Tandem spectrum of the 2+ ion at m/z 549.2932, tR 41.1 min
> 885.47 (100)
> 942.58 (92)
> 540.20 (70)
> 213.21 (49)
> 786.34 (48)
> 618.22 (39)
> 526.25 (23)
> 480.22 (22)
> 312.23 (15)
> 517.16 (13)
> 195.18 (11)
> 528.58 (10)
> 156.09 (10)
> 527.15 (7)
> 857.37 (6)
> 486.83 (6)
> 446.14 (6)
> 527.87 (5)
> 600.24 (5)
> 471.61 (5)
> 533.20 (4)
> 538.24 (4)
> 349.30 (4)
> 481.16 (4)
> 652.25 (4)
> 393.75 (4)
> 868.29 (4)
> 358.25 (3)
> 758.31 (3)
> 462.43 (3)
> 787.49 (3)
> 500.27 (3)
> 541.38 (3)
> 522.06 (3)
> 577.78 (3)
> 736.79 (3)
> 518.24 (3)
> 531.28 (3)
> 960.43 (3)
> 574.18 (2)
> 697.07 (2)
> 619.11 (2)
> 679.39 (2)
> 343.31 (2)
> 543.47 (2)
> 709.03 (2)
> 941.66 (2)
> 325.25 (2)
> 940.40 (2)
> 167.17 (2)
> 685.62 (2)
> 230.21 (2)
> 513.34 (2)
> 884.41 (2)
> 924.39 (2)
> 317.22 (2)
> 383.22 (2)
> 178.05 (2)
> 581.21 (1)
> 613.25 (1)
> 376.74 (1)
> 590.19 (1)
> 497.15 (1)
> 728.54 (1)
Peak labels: y_1 (156.09) | y_2 (213.21) | y_3 (312.23) | y_5 (480.22) | y_7 (652.25) | b_2 (446.14) | b_3 (517.16) | b_4 (618.22) | b_6 (786.34) | b_7 (885.47) | b_8 (942.58) | y_2-18 (195.18) | b_4-18 (600.24) | parent-18^2 (540.20) | y_5 13C (481.16) | b_3 13C (518.24) | b_4 13C (619.11) | b_6 13C (787.49)
Plausible peptides: {"(tmt)-SEATPAVGH": "firm, 99%"}
Mods: a TMT 6/10/11-plex tag on the N-terminus
Monoisotopic mass: 1096.5716 Da
Error: +0.2 ppm
Share of listed intensity explained: 76%
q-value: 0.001
Source protein: Response regulator (PAPYR_5557, A0ABQ8UH70)
Protein positions: 2697-2705
Termini: one end was not made by the enzyme
Order not fixed by the main ion series: S1-E2, P5-A6

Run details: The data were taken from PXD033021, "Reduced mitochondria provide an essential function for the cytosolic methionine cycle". The sample was sourced from Paratrimastix pyriformis. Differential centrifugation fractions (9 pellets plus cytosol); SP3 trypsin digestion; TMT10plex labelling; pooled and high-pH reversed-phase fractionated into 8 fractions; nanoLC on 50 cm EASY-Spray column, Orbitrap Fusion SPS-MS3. Sample details: material: cells; tmt channels: differential centrifugation subcellular fractions (LOPIT). Digest: trypsin. Precursors were fragmented using CID; instrument: Orbitrap Fusion. Fragments were measured at unit resolution, so match them within 0.5 m/z.